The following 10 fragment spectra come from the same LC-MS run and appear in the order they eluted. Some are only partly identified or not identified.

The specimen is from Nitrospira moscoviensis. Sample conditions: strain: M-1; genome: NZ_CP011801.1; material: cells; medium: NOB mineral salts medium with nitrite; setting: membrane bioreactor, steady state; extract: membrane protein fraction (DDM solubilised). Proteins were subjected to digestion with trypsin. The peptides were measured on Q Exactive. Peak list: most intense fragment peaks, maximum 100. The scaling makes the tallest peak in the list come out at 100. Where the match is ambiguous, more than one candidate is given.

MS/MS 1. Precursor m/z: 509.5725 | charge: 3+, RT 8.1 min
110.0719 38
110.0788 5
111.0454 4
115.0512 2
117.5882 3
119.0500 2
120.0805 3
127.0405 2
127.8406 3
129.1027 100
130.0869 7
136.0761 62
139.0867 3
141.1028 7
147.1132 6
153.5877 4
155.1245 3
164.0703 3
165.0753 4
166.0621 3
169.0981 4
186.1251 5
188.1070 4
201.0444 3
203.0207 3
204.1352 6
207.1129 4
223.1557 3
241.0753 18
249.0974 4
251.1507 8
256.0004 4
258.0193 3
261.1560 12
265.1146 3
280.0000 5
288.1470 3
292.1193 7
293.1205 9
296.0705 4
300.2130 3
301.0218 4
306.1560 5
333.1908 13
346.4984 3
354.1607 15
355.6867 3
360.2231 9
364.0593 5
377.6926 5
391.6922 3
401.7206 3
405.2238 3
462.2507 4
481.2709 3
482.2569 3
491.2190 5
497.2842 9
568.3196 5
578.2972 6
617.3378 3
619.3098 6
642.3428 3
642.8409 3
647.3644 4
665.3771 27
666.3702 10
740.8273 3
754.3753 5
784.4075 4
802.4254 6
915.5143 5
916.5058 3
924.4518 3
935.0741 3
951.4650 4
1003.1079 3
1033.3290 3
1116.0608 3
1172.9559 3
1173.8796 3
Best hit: unassigned

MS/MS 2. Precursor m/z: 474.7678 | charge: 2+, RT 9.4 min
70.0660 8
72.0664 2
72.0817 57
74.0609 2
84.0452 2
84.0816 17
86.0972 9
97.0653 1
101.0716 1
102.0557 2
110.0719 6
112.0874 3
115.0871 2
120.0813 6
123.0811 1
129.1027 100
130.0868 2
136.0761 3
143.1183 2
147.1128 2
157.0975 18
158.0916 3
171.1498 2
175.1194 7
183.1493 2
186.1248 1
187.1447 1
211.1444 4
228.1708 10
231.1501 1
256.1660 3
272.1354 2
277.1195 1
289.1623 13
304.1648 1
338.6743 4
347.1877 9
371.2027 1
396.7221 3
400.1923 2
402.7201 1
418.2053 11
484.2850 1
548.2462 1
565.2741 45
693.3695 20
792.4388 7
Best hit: RVAGAFAEK
Match probability: 40%
Ions assigned:
147.11 y1
693.37 y7
347.19 y7^2
792.44 y8
396.72 y8^2
129.10 y1-H2O
130.09 y1-NH3
338.67 y7-NH3^2
72.08 Imm-V
84.05 Imm-E-H2O
84.08 Imm-K-NH3
102.06 Imm-E
112.09 Imm-R-NH3
120.08 Imm-F

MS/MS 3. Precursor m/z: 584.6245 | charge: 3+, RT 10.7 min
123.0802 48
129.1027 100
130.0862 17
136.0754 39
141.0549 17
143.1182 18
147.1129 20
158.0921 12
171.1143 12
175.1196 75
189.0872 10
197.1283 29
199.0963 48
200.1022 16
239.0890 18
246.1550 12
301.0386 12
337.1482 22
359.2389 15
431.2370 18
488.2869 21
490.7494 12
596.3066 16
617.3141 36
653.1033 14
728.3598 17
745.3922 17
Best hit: no peptide assigned

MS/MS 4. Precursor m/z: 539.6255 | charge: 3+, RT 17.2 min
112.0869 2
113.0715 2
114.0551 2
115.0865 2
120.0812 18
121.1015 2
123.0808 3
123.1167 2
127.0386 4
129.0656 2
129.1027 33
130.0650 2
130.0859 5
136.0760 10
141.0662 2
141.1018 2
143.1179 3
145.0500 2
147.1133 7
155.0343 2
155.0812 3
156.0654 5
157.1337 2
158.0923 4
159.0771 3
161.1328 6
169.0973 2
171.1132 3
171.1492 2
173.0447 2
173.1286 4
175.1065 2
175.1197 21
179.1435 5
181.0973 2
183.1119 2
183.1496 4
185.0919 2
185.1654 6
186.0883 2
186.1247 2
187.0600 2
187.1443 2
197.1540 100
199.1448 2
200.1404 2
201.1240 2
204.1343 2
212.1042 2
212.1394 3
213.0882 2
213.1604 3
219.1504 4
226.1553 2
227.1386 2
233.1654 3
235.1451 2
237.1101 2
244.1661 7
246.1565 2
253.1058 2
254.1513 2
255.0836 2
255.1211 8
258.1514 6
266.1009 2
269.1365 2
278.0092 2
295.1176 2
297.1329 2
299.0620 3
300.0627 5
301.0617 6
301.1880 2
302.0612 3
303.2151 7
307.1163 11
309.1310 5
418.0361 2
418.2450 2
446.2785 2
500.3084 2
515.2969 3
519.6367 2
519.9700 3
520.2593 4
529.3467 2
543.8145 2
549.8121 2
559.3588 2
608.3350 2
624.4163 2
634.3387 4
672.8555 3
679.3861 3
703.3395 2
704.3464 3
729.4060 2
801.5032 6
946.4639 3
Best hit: not identified

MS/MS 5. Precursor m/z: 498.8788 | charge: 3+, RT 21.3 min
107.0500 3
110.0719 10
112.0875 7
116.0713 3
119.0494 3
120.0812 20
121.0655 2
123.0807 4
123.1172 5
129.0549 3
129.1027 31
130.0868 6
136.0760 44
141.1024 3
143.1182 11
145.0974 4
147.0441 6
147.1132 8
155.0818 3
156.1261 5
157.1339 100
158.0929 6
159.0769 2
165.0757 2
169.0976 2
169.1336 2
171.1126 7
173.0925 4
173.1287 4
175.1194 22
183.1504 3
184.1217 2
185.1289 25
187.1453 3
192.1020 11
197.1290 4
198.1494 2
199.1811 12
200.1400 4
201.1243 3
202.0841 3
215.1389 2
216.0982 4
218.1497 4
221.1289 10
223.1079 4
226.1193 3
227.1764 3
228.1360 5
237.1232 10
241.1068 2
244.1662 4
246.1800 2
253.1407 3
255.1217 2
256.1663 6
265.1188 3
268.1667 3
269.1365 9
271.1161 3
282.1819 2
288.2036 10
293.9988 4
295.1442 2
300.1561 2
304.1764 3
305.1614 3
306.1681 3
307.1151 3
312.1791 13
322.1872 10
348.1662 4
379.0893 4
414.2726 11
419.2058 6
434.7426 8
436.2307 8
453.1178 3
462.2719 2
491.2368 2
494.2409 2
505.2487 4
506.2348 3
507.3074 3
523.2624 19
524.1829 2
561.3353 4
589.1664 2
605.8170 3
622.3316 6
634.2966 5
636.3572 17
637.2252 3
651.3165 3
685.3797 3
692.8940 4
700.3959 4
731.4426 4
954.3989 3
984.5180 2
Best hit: no peptide assigned

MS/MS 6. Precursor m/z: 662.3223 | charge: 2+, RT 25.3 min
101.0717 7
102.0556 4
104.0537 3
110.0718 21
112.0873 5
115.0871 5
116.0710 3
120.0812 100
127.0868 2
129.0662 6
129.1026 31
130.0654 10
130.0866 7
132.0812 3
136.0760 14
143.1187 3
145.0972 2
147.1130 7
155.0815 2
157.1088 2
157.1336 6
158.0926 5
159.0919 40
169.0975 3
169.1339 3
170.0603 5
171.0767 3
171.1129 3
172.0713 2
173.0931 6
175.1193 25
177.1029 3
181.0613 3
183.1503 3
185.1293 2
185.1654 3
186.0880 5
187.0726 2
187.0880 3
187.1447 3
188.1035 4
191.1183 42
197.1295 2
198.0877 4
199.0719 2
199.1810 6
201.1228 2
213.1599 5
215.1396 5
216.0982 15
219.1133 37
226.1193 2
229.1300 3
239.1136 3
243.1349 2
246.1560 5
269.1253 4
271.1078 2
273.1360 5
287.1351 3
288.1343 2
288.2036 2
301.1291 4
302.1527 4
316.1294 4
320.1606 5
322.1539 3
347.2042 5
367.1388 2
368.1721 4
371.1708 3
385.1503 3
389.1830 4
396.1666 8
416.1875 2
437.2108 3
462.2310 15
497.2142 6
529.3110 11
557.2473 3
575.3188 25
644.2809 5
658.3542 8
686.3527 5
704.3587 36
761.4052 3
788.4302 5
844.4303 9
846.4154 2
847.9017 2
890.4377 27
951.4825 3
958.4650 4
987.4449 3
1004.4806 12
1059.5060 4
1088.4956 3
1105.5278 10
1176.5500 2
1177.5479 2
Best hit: no confident match

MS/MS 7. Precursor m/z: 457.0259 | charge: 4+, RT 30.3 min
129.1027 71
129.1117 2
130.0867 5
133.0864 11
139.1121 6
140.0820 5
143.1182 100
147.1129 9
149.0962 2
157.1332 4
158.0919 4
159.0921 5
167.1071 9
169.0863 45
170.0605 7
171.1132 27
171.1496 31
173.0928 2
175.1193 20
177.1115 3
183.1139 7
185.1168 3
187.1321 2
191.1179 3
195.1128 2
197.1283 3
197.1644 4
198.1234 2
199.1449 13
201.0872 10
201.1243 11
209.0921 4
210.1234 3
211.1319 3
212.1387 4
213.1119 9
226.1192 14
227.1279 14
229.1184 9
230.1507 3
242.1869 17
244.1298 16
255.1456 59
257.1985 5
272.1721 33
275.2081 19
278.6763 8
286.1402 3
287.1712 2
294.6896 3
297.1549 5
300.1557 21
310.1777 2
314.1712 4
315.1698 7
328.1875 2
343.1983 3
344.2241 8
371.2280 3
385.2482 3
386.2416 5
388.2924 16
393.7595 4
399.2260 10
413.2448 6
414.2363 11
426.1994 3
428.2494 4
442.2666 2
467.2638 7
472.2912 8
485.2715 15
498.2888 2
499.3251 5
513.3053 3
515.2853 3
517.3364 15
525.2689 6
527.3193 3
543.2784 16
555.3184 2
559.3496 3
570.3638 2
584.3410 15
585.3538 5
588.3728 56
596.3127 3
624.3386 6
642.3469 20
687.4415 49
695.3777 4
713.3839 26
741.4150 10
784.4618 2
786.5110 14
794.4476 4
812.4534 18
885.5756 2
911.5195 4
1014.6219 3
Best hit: no reliable match

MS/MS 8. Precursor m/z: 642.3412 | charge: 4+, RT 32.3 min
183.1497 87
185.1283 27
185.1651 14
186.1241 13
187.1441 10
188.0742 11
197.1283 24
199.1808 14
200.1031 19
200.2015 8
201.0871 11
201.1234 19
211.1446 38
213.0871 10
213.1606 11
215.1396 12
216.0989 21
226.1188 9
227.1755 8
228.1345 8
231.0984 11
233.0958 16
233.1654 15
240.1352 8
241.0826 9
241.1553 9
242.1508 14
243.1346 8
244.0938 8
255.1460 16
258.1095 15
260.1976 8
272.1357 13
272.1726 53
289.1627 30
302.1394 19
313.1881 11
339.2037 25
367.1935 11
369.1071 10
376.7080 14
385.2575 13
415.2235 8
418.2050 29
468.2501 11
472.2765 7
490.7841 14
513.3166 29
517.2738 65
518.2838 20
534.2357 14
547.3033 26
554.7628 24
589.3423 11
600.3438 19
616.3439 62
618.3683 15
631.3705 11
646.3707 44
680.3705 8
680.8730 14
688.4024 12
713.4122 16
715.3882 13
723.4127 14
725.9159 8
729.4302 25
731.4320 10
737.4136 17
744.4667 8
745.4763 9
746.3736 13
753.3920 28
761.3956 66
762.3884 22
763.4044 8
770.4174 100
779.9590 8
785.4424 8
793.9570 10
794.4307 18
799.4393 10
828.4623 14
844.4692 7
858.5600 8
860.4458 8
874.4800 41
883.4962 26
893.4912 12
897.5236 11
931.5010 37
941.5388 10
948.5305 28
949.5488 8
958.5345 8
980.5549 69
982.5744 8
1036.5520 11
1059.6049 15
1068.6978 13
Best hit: IFKAEVAAQAKDWESYLVVENR
Match probability: 90%
Modified residues: none; Elemental formula: C117H180N30O35; Precursor error: +5.0 ppm; Matched intensity: 17%; From protein: Lipoprotein LPP20-like domain-containing protein (NITMOv2_3175, A0A0K2GFE9); Protein positions: 72-93
Ions assigned:
289.16 y2
418.21 y3
517.27 y4
616.34 y5
729.43 y6
589.34 b5
688.40 b6
958.53 b9
272.14 y2-NH3
874.48 y7-H2O
186.12 b3-H2O^2
233.17 a2
Likely also present: RNYLVDLGKTEAILPIQEQIPR, charge 4, m/z 642.37; its peaks: y2 272.17, y3 385.26, y4 513.32, b4 547.30, b5 646.37, b6 761.40, y6 770.42, y7 883.50, b8 931.50, y8 980.55

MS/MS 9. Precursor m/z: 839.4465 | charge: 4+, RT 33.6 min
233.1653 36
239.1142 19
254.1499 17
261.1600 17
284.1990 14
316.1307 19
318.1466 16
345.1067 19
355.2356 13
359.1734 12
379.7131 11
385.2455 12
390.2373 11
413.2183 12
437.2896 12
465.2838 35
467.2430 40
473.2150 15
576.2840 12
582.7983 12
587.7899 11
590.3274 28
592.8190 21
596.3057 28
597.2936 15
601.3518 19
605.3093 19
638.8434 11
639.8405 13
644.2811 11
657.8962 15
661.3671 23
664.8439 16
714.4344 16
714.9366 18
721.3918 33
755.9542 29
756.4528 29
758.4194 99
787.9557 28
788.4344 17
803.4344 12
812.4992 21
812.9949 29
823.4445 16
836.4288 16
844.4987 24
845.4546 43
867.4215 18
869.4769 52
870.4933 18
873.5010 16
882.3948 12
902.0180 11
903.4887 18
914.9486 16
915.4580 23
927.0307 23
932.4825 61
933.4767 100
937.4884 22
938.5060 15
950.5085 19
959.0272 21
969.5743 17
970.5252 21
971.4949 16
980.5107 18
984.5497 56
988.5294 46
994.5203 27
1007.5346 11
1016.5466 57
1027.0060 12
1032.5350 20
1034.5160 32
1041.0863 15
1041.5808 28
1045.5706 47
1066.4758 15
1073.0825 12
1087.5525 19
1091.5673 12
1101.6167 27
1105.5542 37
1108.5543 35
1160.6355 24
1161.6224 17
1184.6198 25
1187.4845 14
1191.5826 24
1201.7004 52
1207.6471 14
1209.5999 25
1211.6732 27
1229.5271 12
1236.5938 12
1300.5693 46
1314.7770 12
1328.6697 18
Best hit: no peptide assigned

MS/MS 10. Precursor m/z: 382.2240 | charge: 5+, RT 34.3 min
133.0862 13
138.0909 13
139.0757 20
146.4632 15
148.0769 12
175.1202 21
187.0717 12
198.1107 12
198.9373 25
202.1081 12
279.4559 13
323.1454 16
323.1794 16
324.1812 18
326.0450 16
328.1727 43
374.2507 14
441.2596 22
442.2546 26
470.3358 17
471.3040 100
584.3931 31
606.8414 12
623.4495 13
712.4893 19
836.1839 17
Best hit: unassigned